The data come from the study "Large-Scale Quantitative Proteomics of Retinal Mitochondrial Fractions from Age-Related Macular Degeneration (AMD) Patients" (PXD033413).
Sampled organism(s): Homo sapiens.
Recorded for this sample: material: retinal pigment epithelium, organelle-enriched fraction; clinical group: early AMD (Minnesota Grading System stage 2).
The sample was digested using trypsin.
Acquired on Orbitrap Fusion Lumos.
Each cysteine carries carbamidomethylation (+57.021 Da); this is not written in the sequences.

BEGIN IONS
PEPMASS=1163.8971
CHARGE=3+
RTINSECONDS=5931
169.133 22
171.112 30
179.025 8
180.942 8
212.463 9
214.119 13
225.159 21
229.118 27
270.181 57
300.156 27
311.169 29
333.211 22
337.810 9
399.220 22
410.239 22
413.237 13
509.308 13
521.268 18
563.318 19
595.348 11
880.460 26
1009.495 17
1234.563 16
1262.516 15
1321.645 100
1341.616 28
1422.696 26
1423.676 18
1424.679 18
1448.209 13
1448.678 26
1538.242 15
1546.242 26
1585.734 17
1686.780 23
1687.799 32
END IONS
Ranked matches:
- GLVEPVNVVDNGDGTHTVTYTPSQEGPYMVSVK (0.90)
Mass error: -2.1 ppm; Bond coverage: 14 of 32; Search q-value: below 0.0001; Protein's organism: Homo sapiens; Observed mass: 3488.669 Da
Fragment matches:
ion	m/z
y3	333.211
y5	563.318
y8	880.460
y9	1009.495
y12	1321.645
y13	1422.696
y14	1585.734
y15	1686.780
y23^2+	1234.563
y25^2+	1341.616
y29^2+	1546.242
b2	171.112
b3	270.181
b4	399.220
b6	595.348
b15-H2O	1448.678
b17-NH3	1687.799
internal-VN	214.119
internal-VE	229.118
internal-PVN	311.169
internal-PVNV	410.239
internal-PVNVV	509.308